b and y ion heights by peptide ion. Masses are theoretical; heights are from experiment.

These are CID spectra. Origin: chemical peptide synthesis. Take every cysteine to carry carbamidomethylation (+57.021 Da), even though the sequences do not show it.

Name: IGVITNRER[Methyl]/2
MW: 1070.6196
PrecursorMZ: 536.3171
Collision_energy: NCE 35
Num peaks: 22
171.113 80 b2
189.135 559 y1
270.181 190 b3
294.664 10 y4²⁺
318.177 80 y2
345.188 80 y5²⁺
377.732 20 b7²⁺
383.265 50 b4
401.730 140 y6²⁺
442.253 70 b8²⁺
451.264 160 y7²⁺
474.278 70 y3
479.775 200 y8²⁺
484.313 50 b5
588.321 60 y4
598.356 20 b6
689.369 140 y5
754.457 120 b7
802.453 60 y6
883.500 999 b8
901.521 140 y7
958.543 20 y8

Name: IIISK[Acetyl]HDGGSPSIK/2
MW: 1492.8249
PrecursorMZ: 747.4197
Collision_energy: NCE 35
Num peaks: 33
227.175 60 b2
260.197 20 y2
340.259 40 b3
347.229 30 y3
427.292 30 b4
444.282 250 y4
449.225 50 y9²⁺
453.756 10 b8²⁺
525.783 30 b10²⁺
531.314 60 y5
534.278 60 y10²⁺
574.309 10 b11²⁺
577.794 380 y11²⁺
588.335 60 y6
597.397 60 b5
617.825 40 b12²⁺
634.336 999 y12²⁺
645.357 340 y7
674.367 30 b13²⁺
690.878 170 y13²⁺
734.456 150 b6
760.384 280 y8
849.483 240 b7
897.442 679 y9
906.504 50 b8
963.526 80 b9
1050.558 240 b10
1067.548 170 y10
1147.611 20 b11
1154.580 400 y11
1234.643 80 b12
1267.664 230 y12
1347.727 110 b13

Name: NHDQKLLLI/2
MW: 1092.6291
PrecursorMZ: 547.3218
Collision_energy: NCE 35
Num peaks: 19
245.186 324 y2
252.109 135 b2
300.228 13 y5²⁺
358.270 67 y3
367.136 67 b3
368.690 67 b6²⁺
421.771 27 y7²⁺
425.233 203 b7²⁺
471.354 54 y4
481.775 999 b8²⁺
490.300 378 y8²⁺
495.195 149 b4
599.449 27 y5
623.290 54 b5
727.508 81 y6
736.374 108 b6
842.535 189 y7
849.458 283 b7
962.542 54 b8

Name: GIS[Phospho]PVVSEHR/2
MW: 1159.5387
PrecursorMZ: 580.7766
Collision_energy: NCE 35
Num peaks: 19
175.119 40 y1
312.178 180 y2
338.111 290 b3
363.698 20 y6²⁺
412.225 999 y7²⁺
435.164 20 b4
441.220 100 y3
493.721 20 b9²⁺
495.724 539 y8²⁺
528.253 609 y4
534.232 50 b5
552.266 90 y9²⁺
627.321 300 y5
633.301 60 b6
726.389 60 y6
823.442 729 y7
849.375 10 b8
986.434 40 b9
990.440 20 y8

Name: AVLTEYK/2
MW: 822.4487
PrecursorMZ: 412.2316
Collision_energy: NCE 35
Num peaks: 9
171.113 260 b2
284.197 70 b3
310.176 40 y2
327.179 50 y5²⁺
385.245 20 b4
439.219 20 y3
514.287 20 b5
540.266 160 y4
653.350 999 y5

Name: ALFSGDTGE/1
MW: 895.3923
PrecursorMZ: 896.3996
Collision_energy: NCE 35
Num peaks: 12
306.130 40 y3
332.197 50 b3
419.229 70 b4
421.157 30 y4
476.250 100 b5
478.178 110 y5
565.210 709 y6
591.277 390 b6
692.325 999 b7
712.278 899 y7
749.346 609 b8
825.362 20 y8

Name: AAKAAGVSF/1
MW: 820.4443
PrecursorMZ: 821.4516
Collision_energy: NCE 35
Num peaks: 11
253.118 30 y2
271.176 80 b3
342.214 110 b4
409.208 30 y4
413.251 150 b5
470.272 80 b6
480.245 30 y5
551.282 150 y6
569.341 999 b7
656.373 320 b8
679.377 130 y7